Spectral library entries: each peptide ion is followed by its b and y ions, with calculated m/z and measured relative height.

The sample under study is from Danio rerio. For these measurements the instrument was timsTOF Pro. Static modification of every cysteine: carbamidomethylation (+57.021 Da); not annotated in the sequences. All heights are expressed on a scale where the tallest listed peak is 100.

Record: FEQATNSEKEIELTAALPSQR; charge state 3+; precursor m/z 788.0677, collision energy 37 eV
244.1348 56.2 y4++
390.2096 51.4 y3+
405.1768 23.8 b3+
422.2378 27.6 y8++
476.2140 10.5 b4+
487.2623 100.0 y4+
577.2617 49.5 b5+
582.7620 40.9 b10++
600.3464 53.3 y5+
639.3041 53.3 b11++
671.3835 40.9 y6+
691.3046 84.8 b6+
703.8253 29.5 b12++
728.4119 40.9 y13++
742.4206 42.8 y7+
760.3674 44.8 b13++
792.9332 23.8 y14++
810.8912 37.1 b14++
843.4683 38.1 y8+
846.4098 50.5 b15++
893.4707 12.4 y16++
907.3792 24.8 b8+
938.4703 8.6 b17++
943.9945 39.0 y17++
979.5131 37.1 y18++
1043.5424 20.0 y19++
1085.5950 10.5 y10+
1198.6790 8.6 y11+

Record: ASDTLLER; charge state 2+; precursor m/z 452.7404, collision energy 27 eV
304.1616 10.6 y2+
375.1510 16.2 b4+
417.2456 53.0 y3+
488.2351 5.1 b5+
530.3297 80.3 y4+
631.3774 98.0 y5+
746.4043 100.0 y6+
833.4363 47.5 y7+

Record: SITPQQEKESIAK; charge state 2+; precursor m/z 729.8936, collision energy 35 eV
201.1234 28.8 b2+
218.1499 21.2 y2+
302.1711 100.0 b3+
331.2340 9.1 y3+
399.2238 40.2 b4+
418.2660 61.4 y4+
527.2824 40.9 b5+
547.3086 53.0 y5+
655.3409 59.9 b6+
675.4036 38.6 y6+
784.3835 34.8 b7+
804.4462 9.1 y7+
912.4785 22.0 b8+
932.5048 37.1 y8+
1041.5211 25.8 b9+
1060.5634 31.8 y9+
1128.5531 36.4 b10+
1157.6161 45.5 y10+
1241.6372 33.3 b11+
1258.6638 9.1 y11+
1312.6743 8.3 b12+

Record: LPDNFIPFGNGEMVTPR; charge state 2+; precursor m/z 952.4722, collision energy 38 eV
272.1717 40.6 y2+
326.1711 13.0 b3+
373.2194 78.3 y3+
440.2140 50.7 b4+
472.2878 17.4 y4+
587.2824 50.7 b5+
603.3283 62.3 y5+
700.3665 100.0 b6+
789.3923 66.7 y7+
944.4876 13.0 b8+
960.4567 13.0 y9+
1204.5779 75.3 y11+

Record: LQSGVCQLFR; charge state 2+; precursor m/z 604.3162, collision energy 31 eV
242.1499 15.3 b2+
322.1874 8.8 y2+
329.1819 23.6 b3+
386.2034 18.5 b4+
435.2714 37.0 y3+
485.2718 5.6 b5+
563.3300 14.4 y4+
645.3025 20.8 b6+
723.3607 100.0 y5+
773.3610 14.4 b7+
822.4291 18.5 y6+
879.4506 48.1 y7+
886.4451 5.6 b8+
966.4825 88.9 y8+
1094.5411 14.8 y9+